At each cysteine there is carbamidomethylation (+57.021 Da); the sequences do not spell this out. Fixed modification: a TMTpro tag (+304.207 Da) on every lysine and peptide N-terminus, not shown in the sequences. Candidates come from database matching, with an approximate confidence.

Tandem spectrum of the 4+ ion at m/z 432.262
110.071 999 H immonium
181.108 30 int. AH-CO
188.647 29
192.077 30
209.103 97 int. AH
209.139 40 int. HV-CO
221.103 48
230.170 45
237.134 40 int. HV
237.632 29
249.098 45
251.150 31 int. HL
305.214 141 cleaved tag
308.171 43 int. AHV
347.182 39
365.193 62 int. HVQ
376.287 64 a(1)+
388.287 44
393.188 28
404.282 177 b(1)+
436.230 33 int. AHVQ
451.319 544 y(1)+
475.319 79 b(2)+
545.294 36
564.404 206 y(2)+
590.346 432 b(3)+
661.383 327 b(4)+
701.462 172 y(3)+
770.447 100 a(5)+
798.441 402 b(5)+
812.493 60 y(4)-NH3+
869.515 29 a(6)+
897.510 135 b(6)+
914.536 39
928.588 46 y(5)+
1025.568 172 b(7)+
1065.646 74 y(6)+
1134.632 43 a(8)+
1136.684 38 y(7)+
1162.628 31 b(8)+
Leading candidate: VADAHVQHLK
Conf.: high
Chemical formula: C65[13C]14H130N18[15N]4O20 | Bonds covered: 9 of 9 | Protein match: Histidine-rich glycoprotein (LOC112542593, A0A9F5JE70) | Location: 60-69 | Order taken from the database: none

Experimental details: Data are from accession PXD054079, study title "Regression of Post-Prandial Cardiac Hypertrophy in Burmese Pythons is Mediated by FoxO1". Species sampled: Python bivittatus. Experimental condition: material: heart ventricle tissue; mixed: pooled feeding timepoints (TMT multiplex). The sample was digested using trypsin. Instrument for these spectra: Q Exactive HF-X. Charge deconvolution was applied to those fragments whose charge was readable.